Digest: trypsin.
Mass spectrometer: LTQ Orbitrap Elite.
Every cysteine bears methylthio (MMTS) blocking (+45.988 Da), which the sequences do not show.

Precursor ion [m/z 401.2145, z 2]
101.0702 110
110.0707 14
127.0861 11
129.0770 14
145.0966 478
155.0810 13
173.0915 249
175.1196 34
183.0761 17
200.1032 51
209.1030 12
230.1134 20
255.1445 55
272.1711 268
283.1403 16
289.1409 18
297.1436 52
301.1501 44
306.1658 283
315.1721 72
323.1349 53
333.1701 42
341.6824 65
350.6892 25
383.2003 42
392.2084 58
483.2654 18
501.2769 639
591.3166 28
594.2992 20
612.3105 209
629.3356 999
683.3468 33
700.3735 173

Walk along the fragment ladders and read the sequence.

At charge 2+, a precursor m/z of 401.2145 gives a neutral mass of 800.414 Da.

We read the y series from the C-terminus, starting from water plus a proton (19.018):
y1 175.1196: +156.1018 = R
y2 272.1711: +97.0515 = P
y4 501.2769: +229.1058 = a gap, perhaps Q + T
y5 629.3356: +128.0587 = Q
y6 700.3735: +71.0379 = A
Between the last y ion and the whole peptide (MH+): 101.05 = T

We read the b series from the N-terminus, starting from a proton (1.007):
b2 173.0915: +172.0842 = a gap, perhaps A + T
b3 301.1501: +128.0586 = Q

These singly charged ions give only part of the sequence: TAQ{229.1058}PR.

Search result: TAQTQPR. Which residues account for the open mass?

229.1058 Da is TQ, whose residues add up to 229.106.
Calculated mass 800.414 Da; observed 800.414 Da.

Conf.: 98%
What each peak is: Q immonium = 101.0702, a(2) = 145.0966, b(2)-H2O = 155.0810, b(2) = 173.0915, y(1) = 175.1196, int. AQ = 200.1032, int. QT = 230.1134, y(2)-NH3 = 255.1445, y(2) = 272.1711, b(3)-H2O = 283.1403, b(3) = 301.1501, y(5)-H2O++ = 306.1658, y(5)++ = 315.1721, y(6)-H2O++ = 341.6824, y(6)++ = 350.6892, y(3)-NH3 = 383.2003, parent-H2O++ = 392.2084, y(4)-H2O = 483.2654, y(4) = 501.2769, y(5)-NH3 = 612.3105, y(5) = 629.3356, y(6)-NH3 = 683.3468, y(6) = 700.3735